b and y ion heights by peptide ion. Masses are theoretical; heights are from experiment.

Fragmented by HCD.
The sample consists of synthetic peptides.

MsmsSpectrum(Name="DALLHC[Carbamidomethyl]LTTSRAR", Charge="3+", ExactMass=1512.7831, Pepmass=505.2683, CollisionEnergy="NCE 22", peaks=[
    (187.071,13.1,"b2"),
    (300.155,27.1,"b3"),
    (413.239,9.0,"b4"),
    (482.753,21.0,"y8(2+)"),
    (551.283,100.0,"y9(2+)"),
    (607.825,80.1,"y10(2+)"),
    (664.367,28.0,"y11(2+)")
])

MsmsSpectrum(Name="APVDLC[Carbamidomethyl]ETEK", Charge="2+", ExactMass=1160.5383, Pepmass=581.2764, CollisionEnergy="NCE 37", peaks=[
    (147.113,17.5,"y1"),
    (169.097,55.7,"b2"),
    (268.166,3.7,"b3"),
    (276.155,10.3,"y2"),
    (377.203,31.2,"y3"),
    (383.193,8.8,"b4"),
    (496.277,0.9,"b5"),
    (506.246,17.2,"y4"),
    (545.758,16.9,"y9(2+)"),
    (666.276,37.2,"y5"),
    (779.360,39.4,"y6"),
    (785.350,0.6,"b7"),
    (894.387,100.0,"y7"),
    (993.456,60.0,"y8"),
    (1090.509,6.2,"y9")
])

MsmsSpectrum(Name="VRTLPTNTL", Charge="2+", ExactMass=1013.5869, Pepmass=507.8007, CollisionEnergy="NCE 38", peaks=[
    (132.102,18.3,"y1"),
    (233.150,26.9,"y2"),
    (235.658,1.9,"b4(2+)"),
    (256.177,10.1,"b2"),
    (284.184,3.8,"b5(2+)"),
    (334.708,1.3,"b6(2+)"),
    (347.193,0.7,"y3"),
    (357.224,21.8,"b3"),
    (442.253,2.1,"b8(2+)"),
    (470.309,100.0,"b4"),
    (545.293,2.6,"y5"),
    (567.361,2.9,"b5"),
    (668.409,32.9,"b6"),
    (782.452,67.8,"b7"),
    (883.500,4.4,"b8")
])